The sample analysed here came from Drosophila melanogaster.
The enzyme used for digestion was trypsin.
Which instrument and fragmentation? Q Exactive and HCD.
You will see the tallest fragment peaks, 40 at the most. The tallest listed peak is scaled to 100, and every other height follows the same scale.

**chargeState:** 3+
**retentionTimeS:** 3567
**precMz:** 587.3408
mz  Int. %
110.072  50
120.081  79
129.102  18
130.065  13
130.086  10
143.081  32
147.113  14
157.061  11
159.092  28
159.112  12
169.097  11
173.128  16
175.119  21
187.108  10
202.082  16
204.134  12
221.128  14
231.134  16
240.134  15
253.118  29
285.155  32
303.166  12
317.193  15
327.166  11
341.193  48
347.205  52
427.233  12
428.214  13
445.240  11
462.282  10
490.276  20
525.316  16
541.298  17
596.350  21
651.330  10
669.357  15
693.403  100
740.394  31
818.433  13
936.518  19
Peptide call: TPTQIQALTLPAAIHGK (confidence 0.98)
Mass error: +0.8 ppm | Backbone bonds with an ion: 10 of 16 | Organism: Drosophila melanogaster
Peaks accounted for: 147.113 -> y1; 204.134 -> y2; 341.193 -> y3; 525.316 -> y5; 596.350 -> y6; 693.403 -> y7; 347.205 -> y7^2; 428.214 -> b4; 541.298 -> b5; 669.357 -> b6; 740.394 -> b7; 129.102 -> y1-H2O; 130.086 -> y1-NH3; 187.108 -> y2-NH3; 936.518 -> b9-H2O; 143.081 -> AA internal; 169.097 -> PA internal; 240.134 -> PAA internal; 327.166 -> PTQ internal; 490.276 -> PAAIH internal; 110.072 -> immonium H